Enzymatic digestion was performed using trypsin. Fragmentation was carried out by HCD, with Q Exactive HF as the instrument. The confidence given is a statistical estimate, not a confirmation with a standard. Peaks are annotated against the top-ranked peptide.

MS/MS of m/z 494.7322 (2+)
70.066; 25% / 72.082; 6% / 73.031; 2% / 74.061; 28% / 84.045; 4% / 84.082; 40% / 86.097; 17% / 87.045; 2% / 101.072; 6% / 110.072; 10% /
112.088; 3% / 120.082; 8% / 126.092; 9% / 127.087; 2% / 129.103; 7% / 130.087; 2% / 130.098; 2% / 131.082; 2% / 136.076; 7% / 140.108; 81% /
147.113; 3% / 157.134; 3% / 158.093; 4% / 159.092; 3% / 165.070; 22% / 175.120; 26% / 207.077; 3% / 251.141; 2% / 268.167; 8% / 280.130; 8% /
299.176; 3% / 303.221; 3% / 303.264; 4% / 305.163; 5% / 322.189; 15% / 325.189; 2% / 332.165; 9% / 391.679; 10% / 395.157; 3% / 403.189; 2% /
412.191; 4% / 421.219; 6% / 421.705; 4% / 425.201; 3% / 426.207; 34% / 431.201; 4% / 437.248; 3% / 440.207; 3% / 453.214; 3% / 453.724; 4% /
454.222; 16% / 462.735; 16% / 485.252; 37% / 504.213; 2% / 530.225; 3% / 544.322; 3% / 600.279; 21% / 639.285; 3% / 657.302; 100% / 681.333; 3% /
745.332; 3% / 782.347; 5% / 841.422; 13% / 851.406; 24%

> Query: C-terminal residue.
It is arginine (R).

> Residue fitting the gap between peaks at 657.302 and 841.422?
A residue mass of 184.121, that of lysine (K) with propionylation, matches the observed gap of 184.120.

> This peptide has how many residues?
7 amino acid residues.

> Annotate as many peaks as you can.
- 112.09: immonium R-NH3
- 120.08: immonium F
- 136.08: immonium Y
- 158.09: y1-NH3+
- 175.12: y1+
- 268.17: b2-CH4SO+
- 305.16: y2-NH3+
- 322.19: y2+
- 325.19: b3-CH4SO+
- 332.17: b2+
- 421.22: y6++
- 462.74: parent-CH4SO++
- 485.25: y3+
- 504.21: b4+
- 600.28: y4+
- 639.29: y5-H2O+
- 657.30: y5+
- 841.42: y6+

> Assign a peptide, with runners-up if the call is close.
M[Oxidation]K[Propionyl]GDYFR, 90%

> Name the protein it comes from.
14-3-3 protein beta/alpha (YWHAB, P31946), residues 123 to 129; the same sequence is also encoded elsewhere (other genes: 1).

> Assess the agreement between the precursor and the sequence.
Taking 494.7315 as the calculated m/z, the error equals +1.5 ppm.

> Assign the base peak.
The annotation at m/z 657.302 is y5+, which stands for the last 5 residues (GDYFR), charge 1+.